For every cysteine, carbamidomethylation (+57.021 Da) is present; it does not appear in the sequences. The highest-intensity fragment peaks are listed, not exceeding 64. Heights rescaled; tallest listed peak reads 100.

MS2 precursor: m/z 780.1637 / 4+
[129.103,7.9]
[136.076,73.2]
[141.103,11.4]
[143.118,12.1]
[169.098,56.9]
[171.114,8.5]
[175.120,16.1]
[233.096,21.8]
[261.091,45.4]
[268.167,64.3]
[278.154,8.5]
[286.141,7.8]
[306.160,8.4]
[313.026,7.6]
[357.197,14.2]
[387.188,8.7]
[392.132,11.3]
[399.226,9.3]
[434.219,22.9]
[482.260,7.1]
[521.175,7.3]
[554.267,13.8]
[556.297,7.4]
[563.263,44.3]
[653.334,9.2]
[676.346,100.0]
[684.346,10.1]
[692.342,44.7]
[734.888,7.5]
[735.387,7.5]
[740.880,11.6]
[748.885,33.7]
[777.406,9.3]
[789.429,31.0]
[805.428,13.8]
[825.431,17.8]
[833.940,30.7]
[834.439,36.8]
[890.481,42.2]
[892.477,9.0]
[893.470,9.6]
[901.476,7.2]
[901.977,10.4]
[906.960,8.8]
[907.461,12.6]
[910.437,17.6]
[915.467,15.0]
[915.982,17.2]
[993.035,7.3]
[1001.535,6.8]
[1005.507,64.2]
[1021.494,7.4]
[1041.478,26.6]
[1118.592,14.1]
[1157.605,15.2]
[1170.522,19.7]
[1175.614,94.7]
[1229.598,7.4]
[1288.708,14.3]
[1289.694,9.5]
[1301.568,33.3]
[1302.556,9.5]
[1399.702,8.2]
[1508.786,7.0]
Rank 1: PAVPMKPM[Oxidation]SINSNLLGYIGIDTIIEQMR, probability 0.55; alternatively PAVPM[Oxidation]KPMSINSNLLGYIGIDTIIEQMR, probability 0.40
These differ only in where the modification sits.
Protein match: Neuronal-specific septin-3 (SEPTIN3, Q9UH03); Location: 25-52; Taxon: Homo sapiens; Measured neutral mass: 3116.626 Da
Peak annotations for the first candidate: 676.346 [y5+] | 1175.614 [y10+] | 136.076 [immonium Y] | 268.167 [b3+] | 1005.507 [y8+] | 169.098 [b2+] | 692.342 [b13++] | 563.263 [y4+] | 890.481 [y7+] | 834.439 [b16++ isotope] | 748.885 [b14++] | 789.429 [y6+] | 833.940 [b16++] | 434.219 [y3+] | 825.431 [b16-NH3++] | 175.120 [y1+] | 1157.605 [y10-H2O+] | 915.467 [b17++] | 1288.708 [y11+] | 357.197 [PMK internal] | 1118.592 [y9+] | 805.428 [b15++] | 907.461 [b17-NH3++ isotope] | 143.118 [AV-CO internal] | 141.103 [a2+] | 399.226 [IGID internal] | 906.960 [b17-NH3++] | 387.188 [GIDT internal] | 171.114 [AV internal] | 306.160 [y2+] | 286.141 [GID internal] | 1508.786 [y13+]

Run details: Origin (species): Homo sapiens. Protein cleavage by trypsin. Tandem mass spectra were obtained by HCD.